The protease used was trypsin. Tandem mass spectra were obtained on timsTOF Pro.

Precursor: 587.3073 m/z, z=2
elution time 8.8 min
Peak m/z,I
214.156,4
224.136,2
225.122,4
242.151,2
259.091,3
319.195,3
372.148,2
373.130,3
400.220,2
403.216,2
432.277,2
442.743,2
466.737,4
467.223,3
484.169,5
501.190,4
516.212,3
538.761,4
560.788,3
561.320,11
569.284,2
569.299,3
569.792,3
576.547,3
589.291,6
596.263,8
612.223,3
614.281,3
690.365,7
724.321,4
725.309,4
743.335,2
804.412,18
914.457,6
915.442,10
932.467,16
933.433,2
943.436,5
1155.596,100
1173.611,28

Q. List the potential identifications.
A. QIQNEEITAK [firm]

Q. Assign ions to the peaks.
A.
214.156 a2
224.136 b2-H2O
225.122 b2-NH3
242.151 b2
319.195 y3
372.148 internal QNE
432.277 y4
466.737 y8^2
467.223 b4-NH3
501.190 internal QNEE
561.320 y5
596.263 b5-NH3
690.365 y6
724.321 b6-H2O
725.309 b6-NH3
804.412 y7
914.457 y8-H2O
915.442 y8-NH3
932.467 y8
1173.611 parent

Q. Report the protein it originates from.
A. Cleavage factor two protein 2 (CFT2, Q12102), residues 688 to 697.

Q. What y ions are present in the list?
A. y3, y4, y5, y6, y7 and y8.

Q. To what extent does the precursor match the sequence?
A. Theoretical m/z = 587.3091, thus error = -3.1 ppm.

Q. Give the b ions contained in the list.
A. b2.